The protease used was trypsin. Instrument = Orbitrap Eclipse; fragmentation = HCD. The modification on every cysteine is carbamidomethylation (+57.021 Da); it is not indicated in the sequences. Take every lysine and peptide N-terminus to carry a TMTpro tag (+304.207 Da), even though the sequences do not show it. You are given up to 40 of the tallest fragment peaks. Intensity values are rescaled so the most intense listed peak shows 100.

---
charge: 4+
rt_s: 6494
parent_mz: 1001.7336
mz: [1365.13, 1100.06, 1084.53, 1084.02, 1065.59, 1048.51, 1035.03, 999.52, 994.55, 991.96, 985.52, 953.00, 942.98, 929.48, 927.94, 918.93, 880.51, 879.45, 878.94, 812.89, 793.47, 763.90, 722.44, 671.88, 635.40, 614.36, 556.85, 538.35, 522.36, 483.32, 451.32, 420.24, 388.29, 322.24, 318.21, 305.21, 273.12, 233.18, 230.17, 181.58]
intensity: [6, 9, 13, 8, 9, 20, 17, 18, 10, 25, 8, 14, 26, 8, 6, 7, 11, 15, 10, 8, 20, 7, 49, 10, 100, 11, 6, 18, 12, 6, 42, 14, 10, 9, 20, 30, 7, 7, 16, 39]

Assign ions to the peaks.
451.32 is y1; 538.35 is y2; 635.40 is y3; 318.21 is y3++; 722.44 is y4; 793.47 is y5; 880.51 is y6; 994.55 is y7; 1065.59 is y8; 420.24 is b1; 483.32 is b3++; 556.85 is b4++; 614.36 is b5++; 671.88 is b6++; 812.89 is b8++; 927.94 is b10++; 991.96 is b11++; 1048.51 is b12++; 1084.02 is b13++; 763.90 is b8-H3PO4++; 878.94 is b10-H3PO4++; 918.93 is b10-H2O++; 942.98 is b11-H3PO4++; 999.52 is b12-H3PO4++; 1035.03 is b13-H3PO4++; 273.12 is int(ANS); 305.21 is whole tag; 879.45 is b10-H3PO4++ isotope; 1084.53 is b13++ isotope

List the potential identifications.
DIKFDDS(ph)DTEQIAEEGDDNLANSASPSK - very high, 98%

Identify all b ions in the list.
b1, b3, b4, b5, b6, b8, b10, b11, b12 and b13.